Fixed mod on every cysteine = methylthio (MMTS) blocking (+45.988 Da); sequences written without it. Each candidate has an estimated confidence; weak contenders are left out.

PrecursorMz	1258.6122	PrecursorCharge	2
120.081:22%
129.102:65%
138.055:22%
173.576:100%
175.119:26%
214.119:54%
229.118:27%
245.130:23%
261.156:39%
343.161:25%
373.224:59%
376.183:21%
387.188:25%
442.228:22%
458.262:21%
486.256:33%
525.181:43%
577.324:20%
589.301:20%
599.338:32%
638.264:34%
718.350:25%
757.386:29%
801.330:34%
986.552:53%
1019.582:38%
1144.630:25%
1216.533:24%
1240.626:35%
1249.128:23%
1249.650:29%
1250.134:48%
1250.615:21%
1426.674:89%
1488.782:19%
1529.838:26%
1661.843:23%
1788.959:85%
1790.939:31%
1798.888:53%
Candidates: {"VNIDFEPFKPINTSLYLCDNK": "99%"}
Mods: only the fixed ones | Precursor error: -1.1 ppm | Intensity explained: 44% | Bonds covered: 11 of 20 | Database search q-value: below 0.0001 | Protein: Eukaryotic peptide chain release factor subunit 1 (Etf1, Q8BWY3) | Measured neutral mass: 2515.210 Da | Order not fixed by the main ion series: V1-N2, I3-D4, P7-K9, P10-I11, N12-L15, N20-K21
Fragment ions:
mz,ion
1426.674,y_12
129.102,y_1-H2O
373.224,int(PFK)
214.119,b_2
1798.888,y_15
525.181,y_4
261.156,y_2
801.330,y_6
638.264,y_5
718.350,b_6
343.161,int(NID)
1216.533,y_10
442.228,b_4
120.081,immonium F
376.183,y_3
589.301,b_5

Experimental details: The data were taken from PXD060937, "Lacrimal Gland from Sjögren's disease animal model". The biological source of the sample is Mus musculus. Proteolytic enzyme: trypsin. The instrument was Orbitrap Fusion ETD, and the fragmentation method was HCD.